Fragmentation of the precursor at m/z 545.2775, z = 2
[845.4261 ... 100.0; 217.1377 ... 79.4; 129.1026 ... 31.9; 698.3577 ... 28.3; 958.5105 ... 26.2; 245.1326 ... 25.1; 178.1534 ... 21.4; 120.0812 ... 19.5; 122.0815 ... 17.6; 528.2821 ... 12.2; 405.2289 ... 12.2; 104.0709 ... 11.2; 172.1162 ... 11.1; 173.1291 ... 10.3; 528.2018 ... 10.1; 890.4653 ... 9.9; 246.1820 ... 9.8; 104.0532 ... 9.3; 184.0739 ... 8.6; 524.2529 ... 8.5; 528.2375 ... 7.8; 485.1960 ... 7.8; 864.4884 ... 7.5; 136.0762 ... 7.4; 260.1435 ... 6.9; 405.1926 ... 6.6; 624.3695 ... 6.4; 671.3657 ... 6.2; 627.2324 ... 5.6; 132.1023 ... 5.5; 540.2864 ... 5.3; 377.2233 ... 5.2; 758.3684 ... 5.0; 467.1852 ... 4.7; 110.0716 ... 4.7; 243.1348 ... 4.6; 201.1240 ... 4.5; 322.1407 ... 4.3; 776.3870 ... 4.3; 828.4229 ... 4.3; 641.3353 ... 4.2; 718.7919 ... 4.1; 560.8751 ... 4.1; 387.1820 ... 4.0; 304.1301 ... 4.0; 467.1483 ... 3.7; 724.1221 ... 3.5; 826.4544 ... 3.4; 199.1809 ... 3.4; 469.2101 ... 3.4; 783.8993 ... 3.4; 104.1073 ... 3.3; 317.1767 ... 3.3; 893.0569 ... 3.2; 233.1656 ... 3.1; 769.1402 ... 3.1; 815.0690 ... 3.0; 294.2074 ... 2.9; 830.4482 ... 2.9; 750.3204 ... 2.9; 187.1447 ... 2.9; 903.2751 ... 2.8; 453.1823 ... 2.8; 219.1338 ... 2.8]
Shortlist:
1) MLFGTYMKV 99%
Mods: none; Mass error: +0.5 ppm; Bonds covered: 7 of 8; Protein's organism: Homo sapiens
Assignments:
[845.4261 ... 100.0 "y7"; 217.1377 ... 79.4 "a2"; 129.1026 ... 31.9 "n/a"; 698.3577 ... 28.3 "y6"; 958.5105 ... 26.2 "y8"; 245.1326 ... 25.1 "b2"; 178.1534 ... 21.4 "n/a"; 120.0812 ... 19.5 "F immonium"; 122.0815 ... 17.6 "n/a"; 528.2821 ... 12.2 "n/a"; 405.2289 ... 12.2 "n/a"; 104.0709 ... 11.2 "n/a"; 172.1162 ... 11.1 "n/a"; 173.1291 ... 10.3 "n/a"; 528.2018 ... 10.1 "n/a"; 890.4653 ... 9.9 "n/a"; 246.1820 ... 9.8 "y2"; 104.0532 ... 9.3 "M immonium"; 184.0739 ... 8.6 "n/a"; 524.2529 ... 8.5 "int. TYMK"; 528.2375 ... 7.8 "n/a"; 485.1960 ... 7.8 "n/a"; 864.4884 ... 7.5 "n/a"; 136.0762 ... 7.4 "Y immonium"; 260.1435 ... 6.9 "int. MK"; 405.1926 ... 6.6 "n/a"; 624.3695 ... 6.4 "n/a"; 671.3657 ... 6.2 "n/a"; 627.2324 ... 5.6 "n/a"; 132.1023 ... 5.5 "n/a"; 540.2864 ... 5.3 "y4"; 377.2233 ... 5.2 "y3"; 758.3684 ... 5.0 "n/a"; 467.1852 ... 4.7 "n/a"; 110.0716 ... 4.7 "n/a"; 243.1348 ... 4.6 "n/a"; 201.1240 ... 4.5 "n/a"; 322.1407 ... 4.3 "int. GTY"; 776.3870 ... 4.3 "n/a"; 828.4229 ... 4.3 "n/a"; 641.3353 ... 4.2 "y5"; 718.7919 ... 4.1 "n/a"; 560.8751 ... 4.1 "n/a"; 387.1820 ... 4.0 "n/a"; 304.1301 ... 4.0 "int. GTY-H2O"; 467.1483 ... 3.7 "n/a"; 724.1221 ... 3.5 "n/a"; 826.4544 ... 3.4 "n/a"; 199.1809 ... 3.4 "n/a"; 469.2101 ... 3.4 "int. FGTY"; 783.8993 ... 3.4 "n/a"; 104.1073 ... 3.3 "n/a"; 317.1767 ... 3.3 "n/a"; 893.0569 ... 3.2 "n/a"; 233.1656 ... 3.1 "n/a"; 769.1402 ... 3.1 "n/a"; 815.0690 ... 3.0 "n/a"; 294.2074 ... 2.9 "n/a"; 830.4482 ... 2.9 "n/a"; 750.3204 ... 2.9 "n/a"; 187.1447 ... 2.9 "n/a"; 903.2751 ... 2.8 "n/a"; 453.1823 ... 2.8 "int. GTYM"; 219.1338 ... 2.8 "n/a"]

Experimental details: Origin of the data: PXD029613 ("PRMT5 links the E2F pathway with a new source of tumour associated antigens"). Species: Homo sapiens. HLA class I complexes immunoprecipitated with W6/32 antibody, eluted with acetic acid, peptides separated on ProSwift RP-1S into two pooled fractions (even/odd), label-free, Orbitrap Fusion Lumos. Recorded for this sample: strain: HCT116; material: colon cancer cells. Protease treatment was omitted before the peptides were measured. Analysis was carried out on Orbitrap Fusion Lumos.